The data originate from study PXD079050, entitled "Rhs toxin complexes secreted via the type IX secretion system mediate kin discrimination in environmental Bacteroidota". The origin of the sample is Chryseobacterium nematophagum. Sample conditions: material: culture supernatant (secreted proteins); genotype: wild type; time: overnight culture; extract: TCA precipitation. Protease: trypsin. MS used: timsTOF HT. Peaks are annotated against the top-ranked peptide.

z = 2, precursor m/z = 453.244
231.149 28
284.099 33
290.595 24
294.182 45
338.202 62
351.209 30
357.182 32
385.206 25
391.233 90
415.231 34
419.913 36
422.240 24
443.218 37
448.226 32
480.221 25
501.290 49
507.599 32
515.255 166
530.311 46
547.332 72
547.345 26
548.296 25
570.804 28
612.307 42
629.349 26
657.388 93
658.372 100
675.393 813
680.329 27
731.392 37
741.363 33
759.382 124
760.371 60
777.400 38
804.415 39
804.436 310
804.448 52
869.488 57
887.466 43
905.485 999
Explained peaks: 294.182 y2, 338.202 y5^2, 391.233 y3, 515.255 b4, 530.311 y4-NH3, 547.332 y4, 612.307 b5, 658.372 y5-NH3, 675.393 y5, 741.363 b6-H2O, 759.382 b6, 804.436 y6, 905.485 precursor
Peptide call: TEQRPFK - 99%
Modified residues: none; Formula: C40H64N12O12; Calculated monoisotopic mass: 904.4767 Da; Matched intensity: 75%; Bond coverage: 6 of 6; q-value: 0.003; Order not shown by the fragments: none